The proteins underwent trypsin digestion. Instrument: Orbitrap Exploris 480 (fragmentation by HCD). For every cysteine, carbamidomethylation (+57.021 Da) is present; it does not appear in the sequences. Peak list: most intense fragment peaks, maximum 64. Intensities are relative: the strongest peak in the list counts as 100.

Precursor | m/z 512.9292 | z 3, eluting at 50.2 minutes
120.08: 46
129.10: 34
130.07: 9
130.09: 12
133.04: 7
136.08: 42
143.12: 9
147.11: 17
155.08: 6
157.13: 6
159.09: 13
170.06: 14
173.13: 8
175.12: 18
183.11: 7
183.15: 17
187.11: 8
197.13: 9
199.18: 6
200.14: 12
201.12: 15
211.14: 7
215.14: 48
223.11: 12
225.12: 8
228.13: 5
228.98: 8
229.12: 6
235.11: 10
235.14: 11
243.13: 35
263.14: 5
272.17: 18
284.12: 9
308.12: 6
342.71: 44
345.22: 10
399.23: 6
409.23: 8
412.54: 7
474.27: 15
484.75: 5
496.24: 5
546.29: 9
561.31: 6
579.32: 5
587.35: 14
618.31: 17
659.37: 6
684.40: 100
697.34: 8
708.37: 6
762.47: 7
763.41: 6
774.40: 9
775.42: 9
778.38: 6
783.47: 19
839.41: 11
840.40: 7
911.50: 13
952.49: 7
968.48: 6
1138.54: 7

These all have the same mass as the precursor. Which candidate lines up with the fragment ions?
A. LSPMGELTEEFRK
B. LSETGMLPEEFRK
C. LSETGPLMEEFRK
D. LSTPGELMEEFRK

Answer: D
Matched b and y ions stand at 4 for A, 4 for B, 6 for C and 8 for D.

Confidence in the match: confident
Fragment matches:
- y1+, 147.11
- y4+, 579.32
- y5+, 708.37
- y6+, 839.41
- y7+, 952.49
- y9+, 1138.54
- y10++, 618.31
- y10+++, 412.54
- b2+, 201.12
- y1-H2O+, 129.10
- y1-NH3+, 130.09
- y4-H2O+, 561.31
- b2-H2O+, 183.11
- a2+, 173.13
- immonium F, 120.08